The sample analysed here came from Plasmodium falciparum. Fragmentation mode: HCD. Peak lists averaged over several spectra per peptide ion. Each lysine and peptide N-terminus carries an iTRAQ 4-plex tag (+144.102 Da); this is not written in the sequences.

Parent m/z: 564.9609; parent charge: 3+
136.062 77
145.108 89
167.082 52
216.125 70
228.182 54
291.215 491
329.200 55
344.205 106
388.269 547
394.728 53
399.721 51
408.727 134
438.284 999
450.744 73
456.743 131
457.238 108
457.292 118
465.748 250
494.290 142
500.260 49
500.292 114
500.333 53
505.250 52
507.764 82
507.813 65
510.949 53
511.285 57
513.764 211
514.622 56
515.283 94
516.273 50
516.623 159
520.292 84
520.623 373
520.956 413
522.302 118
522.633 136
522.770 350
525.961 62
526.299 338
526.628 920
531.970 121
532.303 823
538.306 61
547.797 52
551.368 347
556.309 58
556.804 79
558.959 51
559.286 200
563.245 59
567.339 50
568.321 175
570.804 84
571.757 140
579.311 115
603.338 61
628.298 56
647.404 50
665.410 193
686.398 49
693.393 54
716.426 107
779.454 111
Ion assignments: 291.215 is y1 +K | 438.284 is y2 +F | 551.368 is y3 +L | 665.410 is y4 +N | 779.454 is y5 +N | 571.757 is b7²⁺ | 628.298 is b8²⁺ +L | 647.404 is y4-H2O | 344.205 is b4-H3PO4²⁺ | 408.727 is b5-H3PO4²⁺ | 465.748 is b6-H3PO4²⁺ | 522.770 is b7-H3PO4²⁺ | 563.245 is b7-NH3²⁺ | 579.311 is b8-H3PO4²⁺ | 532.303 is prec-H3PO4³⁺ | 558.959 is prec-H2O³⁺ | 559.286 is prec-NH3³⁺ | 145.108 is tag ion
Rank 1: KSS(ph)NENNLFK
Reliability: 60%
Alternatives: KS(ph)SNENNLFK [40%]
Same sequence; the site is what is uncertain.